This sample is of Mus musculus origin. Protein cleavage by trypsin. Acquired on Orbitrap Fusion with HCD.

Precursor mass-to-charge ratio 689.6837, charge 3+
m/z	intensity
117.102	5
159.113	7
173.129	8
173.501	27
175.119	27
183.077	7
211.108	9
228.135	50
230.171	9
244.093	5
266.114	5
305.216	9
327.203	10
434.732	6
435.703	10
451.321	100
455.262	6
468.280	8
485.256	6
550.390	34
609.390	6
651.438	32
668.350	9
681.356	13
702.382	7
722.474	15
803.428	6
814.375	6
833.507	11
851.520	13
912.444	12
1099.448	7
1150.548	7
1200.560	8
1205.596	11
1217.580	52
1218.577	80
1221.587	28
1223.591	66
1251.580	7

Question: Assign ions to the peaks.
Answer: 451.32 -> y1, 228.14 -> b2, 550.39 -> y2, 651.44 -> y3, 722.47 -> y4, 851.52 -> y5, 833.51 -> y5-H2O, 327.20 -> b3, 211.11 -> b2-NH3, 305.22 -> cleaved tag, 1099.45 -> b10-H2O, 455.26 -> b4

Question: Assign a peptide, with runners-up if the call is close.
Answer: VQVQDNEGC(+57.02)SVEATVK(+304.21) (prob. 0.99)

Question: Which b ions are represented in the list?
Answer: b2, b3 and b4.